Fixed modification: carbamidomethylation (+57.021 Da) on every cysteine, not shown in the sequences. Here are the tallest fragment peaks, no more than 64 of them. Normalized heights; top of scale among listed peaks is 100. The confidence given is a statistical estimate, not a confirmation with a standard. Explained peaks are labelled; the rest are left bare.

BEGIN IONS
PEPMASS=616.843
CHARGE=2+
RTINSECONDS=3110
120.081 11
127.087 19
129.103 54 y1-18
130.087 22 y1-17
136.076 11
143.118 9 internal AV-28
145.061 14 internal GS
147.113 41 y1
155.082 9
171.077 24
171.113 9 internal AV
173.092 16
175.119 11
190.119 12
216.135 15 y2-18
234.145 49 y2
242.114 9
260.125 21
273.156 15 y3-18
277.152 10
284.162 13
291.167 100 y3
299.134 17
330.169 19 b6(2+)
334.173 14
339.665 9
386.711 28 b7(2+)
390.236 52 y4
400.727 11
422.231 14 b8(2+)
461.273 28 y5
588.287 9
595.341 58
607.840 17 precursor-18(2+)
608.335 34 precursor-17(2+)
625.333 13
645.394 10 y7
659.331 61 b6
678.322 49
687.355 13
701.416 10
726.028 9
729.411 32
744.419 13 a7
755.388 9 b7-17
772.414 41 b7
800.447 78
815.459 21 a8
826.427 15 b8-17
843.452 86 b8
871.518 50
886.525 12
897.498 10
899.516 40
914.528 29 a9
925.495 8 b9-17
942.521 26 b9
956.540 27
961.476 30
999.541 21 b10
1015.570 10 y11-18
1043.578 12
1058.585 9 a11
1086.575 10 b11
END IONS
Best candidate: (+43.01)-RGSIMALAVGSK [long shot]
Measured neutral mass: 1231.671 Da

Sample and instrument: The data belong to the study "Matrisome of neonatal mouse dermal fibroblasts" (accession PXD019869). The sample comes from Mus musculus. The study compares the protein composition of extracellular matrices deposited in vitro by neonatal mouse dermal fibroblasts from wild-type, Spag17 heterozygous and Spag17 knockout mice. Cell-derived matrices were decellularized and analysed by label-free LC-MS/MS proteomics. The sample: material: extracellular matrix deposited by neonatal dermal fibroblasts; genotype: wild type; extract: decellularized matrix, urea solubilized, deglycosylated, Lys-C/trypsin digest. Digestion: trypsin. Data acquired on LTQ Orbitrap Velos.